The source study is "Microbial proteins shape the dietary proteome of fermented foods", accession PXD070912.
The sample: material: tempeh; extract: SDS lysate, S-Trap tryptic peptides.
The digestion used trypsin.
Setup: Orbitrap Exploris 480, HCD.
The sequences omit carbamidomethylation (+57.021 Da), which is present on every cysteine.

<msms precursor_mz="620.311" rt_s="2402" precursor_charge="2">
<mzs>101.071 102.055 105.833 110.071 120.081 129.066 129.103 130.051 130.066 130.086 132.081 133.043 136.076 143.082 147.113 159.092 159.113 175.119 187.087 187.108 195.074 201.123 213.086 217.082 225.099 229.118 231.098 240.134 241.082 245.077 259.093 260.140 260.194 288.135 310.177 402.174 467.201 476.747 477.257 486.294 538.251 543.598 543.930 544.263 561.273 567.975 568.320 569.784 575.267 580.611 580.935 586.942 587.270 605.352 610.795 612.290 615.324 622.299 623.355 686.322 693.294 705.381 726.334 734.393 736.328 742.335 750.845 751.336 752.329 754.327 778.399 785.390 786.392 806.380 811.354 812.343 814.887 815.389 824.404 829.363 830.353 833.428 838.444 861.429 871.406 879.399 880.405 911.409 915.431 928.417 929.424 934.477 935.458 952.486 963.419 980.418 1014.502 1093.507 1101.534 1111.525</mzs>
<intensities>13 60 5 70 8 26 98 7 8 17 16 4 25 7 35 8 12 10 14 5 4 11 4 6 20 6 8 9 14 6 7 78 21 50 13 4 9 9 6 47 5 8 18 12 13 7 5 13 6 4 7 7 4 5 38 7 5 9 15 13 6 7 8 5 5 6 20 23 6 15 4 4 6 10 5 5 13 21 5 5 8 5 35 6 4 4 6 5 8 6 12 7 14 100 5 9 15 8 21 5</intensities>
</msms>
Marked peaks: 147.113 (y1 +K), 260.194 (y2 +L), 486.294 (y4 +PE), 623.355 (y5 +H), 838.444 (y7 +SQ), 952.486 (y8 +N), 476.747 (y8++), 569.784 (y9++ +W), 288.135 (b2 +TW), 402.174 (b3 +N), 754.327 (b6 +SQH), 980.418 (b8 +PE), 1093.507 (b9 +L), 129.103 (y1-H2O), 130.086 (y1-NH3), 734.393 (y6-NH3), 934.477 (y8-H2O), 935.458 (y8-NH3), 561.273 (y9-NH3++), 538.251 (b9-H2O++), 260.140 (a2), 726.334 (a6), 467.201 (int. NSQH), 101.071 (Imm-Q), 102.055 (Imm-E), 110.071 (Imm-H), 159.092 (Imm-W)
Match: TWNSQHPELK
Estimated probability: 99%
Modifications: none; Share of listed intensity explained: 53%; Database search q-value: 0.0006; Neutral mass: 1238.607 Da; Cleavage: one end was not made by the enzyme; Stretches of unproven order: S4-Q5, P7-E8